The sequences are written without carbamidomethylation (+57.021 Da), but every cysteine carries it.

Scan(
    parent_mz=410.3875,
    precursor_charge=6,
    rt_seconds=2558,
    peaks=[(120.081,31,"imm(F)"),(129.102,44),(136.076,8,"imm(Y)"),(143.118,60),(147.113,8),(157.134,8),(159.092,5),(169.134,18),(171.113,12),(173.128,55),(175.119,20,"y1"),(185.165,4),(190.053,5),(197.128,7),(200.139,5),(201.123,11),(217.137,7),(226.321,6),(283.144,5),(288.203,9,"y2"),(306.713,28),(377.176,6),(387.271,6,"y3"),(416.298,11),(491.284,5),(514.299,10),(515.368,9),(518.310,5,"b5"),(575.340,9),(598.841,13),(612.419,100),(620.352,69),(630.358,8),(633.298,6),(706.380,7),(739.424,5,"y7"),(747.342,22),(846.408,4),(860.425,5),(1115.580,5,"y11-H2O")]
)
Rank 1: APVLHFYVRPSGHEGAASGHVLR
Match confidence: tentative, 60%
Neutral mass: 2456.281 Da

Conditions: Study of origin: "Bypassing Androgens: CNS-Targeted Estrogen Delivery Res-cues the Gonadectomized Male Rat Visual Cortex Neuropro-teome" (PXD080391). The sample derives from Rattus norvegicus. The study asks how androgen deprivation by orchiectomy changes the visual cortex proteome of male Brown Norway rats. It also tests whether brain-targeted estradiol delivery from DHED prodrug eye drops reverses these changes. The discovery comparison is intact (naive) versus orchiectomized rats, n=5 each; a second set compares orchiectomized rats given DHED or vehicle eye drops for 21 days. Recorded for this sample: strain: Brown Norway; material: visual cortex; treatment: orchiectomy. Digestion: trypsin. The peptides were measured on Orbitrap Exploris 480.